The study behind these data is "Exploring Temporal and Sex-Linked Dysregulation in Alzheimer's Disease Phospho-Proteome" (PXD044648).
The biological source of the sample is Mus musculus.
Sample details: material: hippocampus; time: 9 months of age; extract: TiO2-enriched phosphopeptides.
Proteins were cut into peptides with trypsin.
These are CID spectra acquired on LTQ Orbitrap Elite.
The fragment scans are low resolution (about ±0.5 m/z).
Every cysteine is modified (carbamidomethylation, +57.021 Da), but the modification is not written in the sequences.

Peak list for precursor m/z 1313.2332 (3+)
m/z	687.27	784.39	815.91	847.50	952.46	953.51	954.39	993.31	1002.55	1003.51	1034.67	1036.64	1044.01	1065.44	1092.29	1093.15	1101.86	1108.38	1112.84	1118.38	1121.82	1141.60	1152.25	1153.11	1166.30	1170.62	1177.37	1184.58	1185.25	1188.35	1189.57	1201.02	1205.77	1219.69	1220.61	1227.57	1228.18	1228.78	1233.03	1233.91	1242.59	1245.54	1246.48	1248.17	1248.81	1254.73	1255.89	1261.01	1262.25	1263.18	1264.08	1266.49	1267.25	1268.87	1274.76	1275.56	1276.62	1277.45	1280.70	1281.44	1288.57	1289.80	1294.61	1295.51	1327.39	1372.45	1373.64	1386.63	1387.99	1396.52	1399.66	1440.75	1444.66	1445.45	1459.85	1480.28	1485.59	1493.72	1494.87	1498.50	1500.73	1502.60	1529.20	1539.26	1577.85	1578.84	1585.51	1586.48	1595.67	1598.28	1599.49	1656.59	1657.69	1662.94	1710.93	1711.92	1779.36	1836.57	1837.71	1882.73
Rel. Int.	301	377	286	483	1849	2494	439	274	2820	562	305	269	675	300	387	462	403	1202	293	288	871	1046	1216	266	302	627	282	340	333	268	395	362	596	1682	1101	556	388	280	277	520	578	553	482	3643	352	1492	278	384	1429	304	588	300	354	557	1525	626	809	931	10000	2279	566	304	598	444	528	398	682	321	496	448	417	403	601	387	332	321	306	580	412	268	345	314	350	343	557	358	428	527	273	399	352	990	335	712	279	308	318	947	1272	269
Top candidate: AAEDMPEAEQDLERAPT[+79.9663]PGGGHPDS[+79.9663]PGLPAPAGQQQR
Reliability: 99%
Next best: n/a
PTMs: phosphorylation on T17 and phosphorylation on S25
Chemical formula: C157H247N49O64P2S
Calculated monoisotopic mass: 3936.6775 Da
Share of listed intensity explained: 38%
Cleavages seen: 8 of 36
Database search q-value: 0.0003
Taxon: Mus musculus
Order taken from the database: A1-R14, P16-T17, P18-D24, P26-L28, P29-A30, A32-R37
Peak annotations: 687.27 y6 | 784.39 y7 | 952.46 y9 | 953.51 y20-H3PO4++ | 1002.55 y20++ | 1141.60 y22++ | 1219.69 y12 | 1220.61 y12 iso1 | 1227.57 b24-H3PO4++ | 1276.62 b24++ | 1280.70 precursor-H3PO4+++ | 1288.57 y13-H3PO4 | 1386.63 y13 | 1387.99 b27-H3PO4++ | 1444.66 b28-H3PO4++ | 1500.73 y15-H3PO4 | 1585.51 b14 | 1586.48 b14 iso1 | 1656.59 b15 | 1657.69 b15 iso1